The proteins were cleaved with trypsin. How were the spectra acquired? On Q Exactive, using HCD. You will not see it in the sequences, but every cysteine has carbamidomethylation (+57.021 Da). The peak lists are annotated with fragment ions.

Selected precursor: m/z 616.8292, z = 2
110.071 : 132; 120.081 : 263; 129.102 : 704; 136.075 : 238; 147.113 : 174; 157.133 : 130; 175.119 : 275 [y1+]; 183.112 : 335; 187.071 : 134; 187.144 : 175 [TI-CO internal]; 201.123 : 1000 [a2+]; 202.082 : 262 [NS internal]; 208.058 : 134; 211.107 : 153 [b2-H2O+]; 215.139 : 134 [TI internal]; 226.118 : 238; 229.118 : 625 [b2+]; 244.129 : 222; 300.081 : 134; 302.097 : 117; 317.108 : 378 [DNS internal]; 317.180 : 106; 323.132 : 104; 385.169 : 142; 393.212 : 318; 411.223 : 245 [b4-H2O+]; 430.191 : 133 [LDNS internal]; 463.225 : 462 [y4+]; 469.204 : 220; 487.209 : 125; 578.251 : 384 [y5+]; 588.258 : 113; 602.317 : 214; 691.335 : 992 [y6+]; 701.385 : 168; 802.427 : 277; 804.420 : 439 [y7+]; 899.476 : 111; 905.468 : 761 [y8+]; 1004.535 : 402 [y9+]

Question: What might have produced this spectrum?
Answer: EVVTILDNSSR 99%

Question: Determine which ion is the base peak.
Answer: The signal at m/z 201.123 is annotated a2+: the first 2 residues (EV), charge 1+, minus CO.